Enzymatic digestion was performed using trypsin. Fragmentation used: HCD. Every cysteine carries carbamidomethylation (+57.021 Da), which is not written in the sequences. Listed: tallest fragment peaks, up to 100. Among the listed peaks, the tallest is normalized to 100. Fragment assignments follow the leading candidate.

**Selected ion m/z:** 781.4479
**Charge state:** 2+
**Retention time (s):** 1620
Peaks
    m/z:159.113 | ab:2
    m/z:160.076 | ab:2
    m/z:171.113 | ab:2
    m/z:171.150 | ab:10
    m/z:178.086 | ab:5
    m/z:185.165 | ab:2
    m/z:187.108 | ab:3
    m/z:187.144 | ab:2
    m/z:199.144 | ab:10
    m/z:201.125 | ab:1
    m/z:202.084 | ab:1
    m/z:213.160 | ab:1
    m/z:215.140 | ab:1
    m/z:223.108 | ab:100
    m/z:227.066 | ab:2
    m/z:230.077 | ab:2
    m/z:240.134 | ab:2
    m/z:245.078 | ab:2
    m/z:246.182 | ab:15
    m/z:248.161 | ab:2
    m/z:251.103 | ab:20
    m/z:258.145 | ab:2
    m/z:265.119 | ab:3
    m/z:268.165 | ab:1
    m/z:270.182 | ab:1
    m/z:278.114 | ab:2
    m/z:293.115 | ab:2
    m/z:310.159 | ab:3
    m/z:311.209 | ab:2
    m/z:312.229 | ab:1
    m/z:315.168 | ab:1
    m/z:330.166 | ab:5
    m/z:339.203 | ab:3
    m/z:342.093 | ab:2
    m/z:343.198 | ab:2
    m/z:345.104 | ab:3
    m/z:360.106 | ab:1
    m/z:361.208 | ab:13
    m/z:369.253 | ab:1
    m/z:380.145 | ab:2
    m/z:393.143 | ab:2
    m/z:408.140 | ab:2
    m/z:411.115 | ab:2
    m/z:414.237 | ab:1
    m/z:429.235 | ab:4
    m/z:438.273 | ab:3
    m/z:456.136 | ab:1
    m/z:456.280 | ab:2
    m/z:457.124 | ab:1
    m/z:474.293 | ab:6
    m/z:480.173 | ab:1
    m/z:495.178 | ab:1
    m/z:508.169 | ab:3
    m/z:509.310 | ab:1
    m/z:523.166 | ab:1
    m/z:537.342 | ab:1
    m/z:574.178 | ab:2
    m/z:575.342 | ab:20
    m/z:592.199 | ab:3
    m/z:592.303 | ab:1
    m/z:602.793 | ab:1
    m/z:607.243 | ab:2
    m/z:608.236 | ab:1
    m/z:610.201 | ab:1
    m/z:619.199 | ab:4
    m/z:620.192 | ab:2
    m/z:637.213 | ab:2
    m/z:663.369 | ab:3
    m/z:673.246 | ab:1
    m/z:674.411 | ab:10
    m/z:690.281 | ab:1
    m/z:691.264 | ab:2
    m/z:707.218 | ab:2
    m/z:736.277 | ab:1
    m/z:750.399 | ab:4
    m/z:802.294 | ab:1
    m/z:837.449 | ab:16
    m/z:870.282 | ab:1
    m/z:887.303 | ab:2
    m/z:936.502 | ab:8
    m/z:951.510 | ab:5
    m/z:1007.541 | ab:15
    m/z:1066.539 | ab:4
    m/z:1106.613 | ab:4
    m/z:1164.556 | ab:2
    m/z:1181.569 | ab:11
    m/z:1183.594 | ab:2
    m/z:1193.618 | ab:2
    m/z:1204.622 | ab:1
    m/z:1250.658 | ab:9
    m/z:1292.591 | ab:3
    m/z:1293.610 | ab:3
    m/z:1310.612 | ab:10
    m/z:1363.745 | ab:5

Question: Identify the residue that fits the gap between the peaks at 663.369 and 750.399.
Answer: The spacing of 87.030 matches serine (S), whose residue mass is 87.032.

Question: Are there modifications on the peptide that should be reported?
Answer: No, there is none to report.

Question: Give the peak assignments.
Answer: 248.16 = y2 +TK; 663.37 = y7; 750.40 = y8 +S; 936.50 = y10 +VS; 1007.54 = y11 +A; 1106.61 = y12 +V; 1250.66 = y14 +GS; 1363.75 = y15 +L; 199.14 = b2 +VV; 312.23 = b3 +L; 369.25 = b4 +G; 456.28 = b5 +S; 438.27 = b5-H2O; 537.34 = b6-H2O; 171.15 = a2

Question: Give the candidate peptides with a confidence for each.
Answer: VVLGSVAVSSSGGTITK
Certainty: very high
Likely also present: SYEDDNYVTIDVK (2+), giving 246.18 = y2; 251.10 = b2; 361.21 = y3; 380.15 = b3; 474.29 = y4; 575.34 = y5; 610.20 = b5; 674.41 = y6; 887.30 = b7; 951.51 = y8; 1066.54 = y9; 1181.57 = y10; 1310.61 = y11